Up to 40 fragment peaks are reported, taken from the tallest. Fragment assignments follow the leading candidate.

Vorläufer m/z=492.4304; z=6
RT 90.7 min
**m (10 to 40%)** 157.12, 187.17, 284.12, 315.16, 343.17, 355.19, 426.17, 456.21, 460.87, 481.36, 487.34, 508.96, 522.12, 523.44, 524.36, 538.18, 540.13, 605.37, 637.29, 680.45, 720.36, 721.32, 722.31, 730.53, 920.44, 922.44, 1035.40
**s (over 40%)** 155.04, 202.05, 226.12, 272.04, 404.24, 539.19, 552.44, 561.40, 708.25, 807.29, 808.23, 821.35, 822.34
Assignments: y2 +HK = 284.12; y3 +A = 355.19; y5 +LH = 605.37; y6 +D = 720.36; y7 +S = 807.29; y7(2+) = 404.24; y8 +L = 920.44; y8(2+) = 460.87; y10(2+) +SN = 561.40; y14(2+) = 730.53; y14(3+) = 487.34; b2 +VG = 157.12; b3 +D = 272.04; b4 +A = 343.17; b5 +L = 456.21; b14-H2O(2+) = 680.45; b11-H2O(2+) or y9-H2O(2+) = 508.96; y7+i = 808.23
Top candidate: VGDALTLAVGHLDDLPGALSNLSDLHAHK
Certainty: 0.90
Competing matches: -
Modifications: none
Molecular formula: C129H209N37O42
Error: +1.1 ppm
Explained intensity: 47%
Backbone bonds with an ion: 12 of 28
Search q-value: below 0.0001
Neutral mass: 2948.539 Da
Stretches of unproven order: V1-G2, T6-L15, P16-L19, S20-N21, L25-H26, H28-K29

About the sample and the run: The digesting enzyme was trypsin. The instrument was Orbitrap Fusion, and the fragmentation method was HCD. Fragments were measured at unit resolution, so match them within 0.5 m/z.